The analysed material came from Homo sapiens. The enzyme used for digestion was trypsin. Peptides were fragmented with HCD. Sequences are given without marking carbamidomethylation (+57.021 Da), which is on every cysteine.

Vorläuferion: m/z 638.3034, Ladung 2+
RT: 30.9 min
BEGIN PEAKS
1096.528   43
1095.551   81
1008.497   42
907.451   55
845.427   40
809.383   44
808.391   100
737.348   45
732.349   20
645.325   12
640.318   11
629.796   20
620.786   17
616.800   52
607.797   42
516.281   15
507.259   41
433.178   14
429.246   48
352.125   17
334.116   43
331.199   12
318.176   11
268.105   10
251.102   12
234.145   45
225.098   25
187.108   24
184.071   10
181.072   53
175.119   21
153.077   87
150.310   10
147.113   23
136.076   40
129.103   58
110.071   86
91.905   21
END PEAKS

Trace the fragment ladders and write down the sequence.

The precursor sits at m/z 638.3034 with charge 2+, so the neutral mass is 1274.592 Da.

Stepping through the y ions from the C-terminus, beginning from water plus a proton (19.018):
y1 147.113: +128.095 = K
y2 234.145: +87.032 = S
y4 507.259: +273.114 = a gap, perhaps C(+57.02) + L/I, or S + W
y6 737.348: +230.089 = a gap, perhaps E + T, or M + V
y7 808.391: +71.043 = A
y8 907.451: +99.060 = V
y9 1008.497: +101.046 = T
End of the y ladder to MH+: 267.10 = a stretch that the mass alone does not identify

The b series is read from the N-terminus and starts from a proton (1.007):
b1 181.072: +180.065 = H with the terminal +43.01
b2 268.105: +87.033 = S
b(n) 640.318: +372.213 = a stretch that the mass alone does not identify

From b 640.318, y 737.348 and the neutral mass: 101.06 = T
From b 640.318, y 507.259 and the neutral mass: 129.03 = E

So far the sequence reads (carb)-HSTVATE<gap 273.114>SK, with masses in place of the unread parts.

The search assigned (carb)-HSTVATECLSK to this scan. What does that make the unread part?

273.114 Da is C(cam)L, whose residues add up to 273.115.
Its calculated mass is 1274.593 Da, and the precursor gives 1274.592.

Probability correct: 0.99
Fragment assignments: 808.391 y7, 153.077 a1, 110.071 Imm-H, 1095.551 y10, 129.103 y1-H2O, 907.451 y8, 181.072 b1, 737.348 y6, 234.145 y2, 1008.497 y9, 507.259 y4, 147.113 y1, 629.796 p-NH3(2+), 640.318 b6, 268.105 b2